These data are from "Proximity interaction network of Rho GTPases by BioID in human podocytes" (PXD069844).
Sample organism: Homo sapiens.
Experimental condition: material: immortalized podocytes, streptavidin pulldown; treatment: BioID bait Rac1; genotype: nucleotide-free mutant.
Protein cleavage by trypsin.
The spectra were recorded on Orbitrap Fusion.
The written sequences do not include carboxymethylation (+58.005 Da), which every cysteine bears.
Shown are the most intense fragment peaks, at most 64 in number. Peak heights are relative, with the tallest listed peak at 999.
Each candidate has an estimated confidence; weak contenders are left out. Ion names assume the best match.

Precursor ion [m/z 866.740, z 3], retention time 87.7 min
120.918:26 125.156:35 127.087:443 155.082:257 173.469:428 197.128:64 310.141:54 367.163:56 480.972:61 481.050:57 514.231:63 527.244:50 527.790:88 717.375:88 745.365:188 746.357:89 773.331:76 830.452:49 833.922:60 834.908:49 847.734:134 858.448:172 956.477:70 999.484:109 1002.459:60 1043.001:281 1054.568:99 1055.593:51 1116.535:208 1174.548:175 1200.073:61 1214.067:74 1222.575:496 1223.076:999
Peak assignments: 127.087 -> a2, 155.082 -> b2, 197.128 -> internal PV, 310.141 -> internal PPD, 367.163 -> b4, 514.231 -> b5, 527.790 -> y12++, 745.365 -> y9, 847.734 -> y25+++, 858.448 -> y10, 999.484 -> y20++, 1043.001 -> y21++, 1054.568 -> y12, 1116.535 -> y22++, 1214.067 -> y24-NH3++, 1222.575 -> y24++, 1223.076 -> y24++ 13C
Top candidate: GPPDFSSDEEREPTPVLGS(+27.99)GAAAAGR
Match confidence: 0.35
Could also be: none